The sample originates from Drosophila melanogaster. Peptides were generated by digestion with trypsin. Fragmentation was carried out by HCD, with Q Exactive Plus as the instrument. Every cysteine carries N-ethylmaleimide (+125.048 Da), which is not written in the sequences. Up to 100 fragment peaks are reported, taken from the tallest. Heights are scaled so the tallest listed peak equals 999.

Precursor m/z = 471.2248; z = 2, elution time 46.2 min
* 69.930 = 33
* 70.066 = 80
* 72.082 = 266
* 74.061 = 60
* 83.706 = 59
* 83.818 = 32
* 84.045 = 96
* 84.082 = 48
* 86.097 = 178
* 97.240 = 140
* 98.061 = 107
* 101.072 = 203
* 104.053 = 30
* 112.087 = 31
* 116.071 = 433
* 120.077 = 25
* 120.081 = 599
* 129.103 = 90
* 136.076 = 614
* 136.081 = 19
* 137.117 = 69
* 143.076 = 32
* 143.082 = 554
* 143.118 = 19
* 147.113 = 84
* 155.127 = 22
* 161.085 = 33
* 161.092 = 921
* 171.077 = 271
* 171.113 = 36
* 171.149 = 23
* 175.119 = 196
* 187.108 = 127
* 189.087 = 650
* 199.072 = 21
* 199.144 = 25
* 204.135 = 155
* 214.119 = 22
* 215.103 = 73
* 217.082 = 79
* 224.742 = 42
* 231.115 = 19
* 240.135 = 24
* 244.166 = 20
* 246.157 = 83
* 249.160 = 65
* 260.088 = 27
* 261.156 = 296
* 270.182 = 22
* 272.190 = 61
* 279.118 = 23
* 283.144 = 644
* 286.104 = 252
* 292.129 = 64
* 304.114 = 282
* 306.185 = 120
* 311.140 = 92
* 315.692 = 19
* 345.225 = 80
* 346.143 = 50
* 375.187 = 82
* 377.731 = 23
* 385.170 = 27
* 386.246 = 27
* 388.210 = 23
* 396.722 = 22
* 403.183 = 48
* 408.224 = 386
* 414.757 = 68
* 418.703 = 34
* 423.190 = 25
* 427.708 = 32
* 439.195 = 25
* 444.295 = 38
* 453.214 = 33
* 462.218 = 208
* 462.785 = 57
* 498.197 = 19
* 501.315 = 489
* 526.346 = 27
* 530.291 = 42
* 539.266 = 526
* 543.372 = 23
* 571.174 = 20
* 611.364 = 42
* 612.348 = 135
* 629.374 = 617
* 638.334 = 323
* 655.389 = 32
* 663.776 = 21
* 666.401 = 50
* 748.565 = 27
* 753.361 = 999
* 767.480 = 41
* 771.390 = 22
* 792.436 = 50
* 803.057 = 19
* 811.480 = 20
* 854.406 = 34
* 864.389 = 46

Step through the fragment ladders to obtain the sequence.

The neutral mass calculated from the precursor m/z 471.2248 and charge 2+ is 940.435 Da.

With water plus a proton (19.018) as the starting point, the y ladder from the C-terminus reads:
y1 147.113: +128.095 = K
y2 204.135: +57.022 = G
y3 261.156: +57.021 = G
y4 408.224: +147.068 = F
y5 539.266: +131.042 = M
y6 638.334: +99.068 = V
y7 753.361: +115.027 = D
y8 854.406: +101.045 = T
Step from the last y ion to MH+: 87.04 = S

b ladder, starting at 1.007 for a proton, read from the N-terminus:
b2 189.087: +188.080 = perhaps G + M, or S + T (order unknown)
b3 304.114: +115.027 = D
b4 403.183: +99.069 = V

The peptide STDVMFGGK is the match, with a theoretical mass of 940.432 Da.

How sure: confident, 99%
Ions assigned:
72.082  imm(V)
74.061  imm(T)
84.082  imm(K-NH3)
104.053  imm(M)
120.081  imm(F)
129.103  y1-H2O
147.113  y1
161.092  a2
171.077  b2-H2O
187.108  y2-NH3
189.087  b2
199.072  internal TD-H2O
204.135  y2
215.103  internal DV
217.082  internal TD
231.115  internal VM
261.156  y3
279.118  internal MF
286.104  b3-H2O
304.114  b3
346.143  internal DVM
375.187  a4
385.170  b4-H2O
403.183  b4
408.224  y4
418.703  y8-H2O^2+
427.708  y8^2+
462.218  precursor-H2O^2+
539.266  y5
638.334  y6
753.361  y7
854.406  y8
Probably co-isolated: FYQGVVAR (2+, m/z 470.26): y1 175.119, y2 246.157, b2 311.140, y3 345.225, b3 439.195, y4 444.295, y5 501.315, y6 629.374, y7 792.436